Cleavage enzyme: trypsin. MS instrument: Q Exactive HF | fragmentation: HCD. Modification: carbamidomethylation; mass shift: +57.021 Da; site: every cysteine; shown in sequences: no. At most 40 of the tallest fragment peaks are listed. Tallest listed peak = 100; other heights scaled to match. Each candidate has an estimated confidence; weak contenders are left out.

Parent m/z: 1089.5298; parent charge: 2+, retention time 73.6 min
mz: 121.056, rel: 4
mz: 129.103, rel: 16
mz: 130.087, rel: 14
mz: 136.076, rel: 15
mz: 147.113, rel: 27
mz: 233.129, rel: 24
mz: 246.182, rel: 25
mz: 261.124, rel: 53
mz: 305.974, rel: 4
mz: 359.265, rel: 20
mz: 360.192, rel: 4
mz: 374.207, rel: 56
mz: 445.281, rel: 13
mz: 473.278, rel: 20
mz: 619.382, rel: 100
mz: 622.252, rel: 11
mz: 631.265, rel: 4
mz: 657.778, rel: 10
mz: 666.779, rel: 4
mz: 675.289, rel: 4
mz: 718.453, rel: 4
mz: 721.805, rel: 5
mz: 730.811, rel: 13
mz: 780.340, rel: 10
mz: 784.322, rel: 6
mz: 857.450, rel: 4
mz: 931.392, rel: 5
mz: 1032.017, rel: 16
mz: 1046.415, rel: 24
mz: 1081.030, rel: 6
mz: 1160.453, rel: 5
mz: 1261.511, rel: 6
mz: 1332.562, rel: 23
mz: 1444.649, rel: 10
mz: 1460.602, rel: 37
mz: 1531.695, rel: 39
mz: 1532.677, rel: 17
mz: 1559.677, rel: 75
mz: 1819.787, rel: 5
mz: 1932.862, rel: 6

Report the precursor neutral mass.
2177.045 Da [(m/z − 1.00728) × 2].

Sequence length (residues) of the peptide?
Peptide length = 18 residues.

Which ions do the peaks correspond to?
129.10 y1-H2O; 130.09 y1-NH3; 136.08 immonium Y; 147.11 y1; 233.13 internal PY-CO; 246.18 y2; 261.12 internal PY; 359.27 y3; 360.19 internal VPY; 374.21 internal PYL; 473.28 internal VPYL; 619.38 y5; 622.25 b10-H2O 2+; 631.27 b10 2+; 657.78 b11-H2O 2+; 666.78 b11 2+; 718.45 y6; 721.81 b12-H2O 2+; 730.81 b12 2+; 780.34 b13 2+; 784.32 b6; 857.45 y14 2+; 931.39 b7; 1032.02 y17 2+; 1046.42 b8; 1081.03 parent-NH3 2+; 1160.45 b9; 1261.51 b10; 1332.56 b11; 1460.60 b12; 1559.68 b13; 1819.79 b15; 1932.86 b16

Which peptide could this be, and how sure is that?
1) N(+0.98)GYEYRFDNTAQVPYLVK (confidence 99%)

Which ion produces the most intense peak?
m/z 619.382 represents y5, namely the last 5 residues (PYLVK), charge 1+.

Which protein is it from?
Peroxiredoxin (cotE, Q18BV5), residues 628 to 645.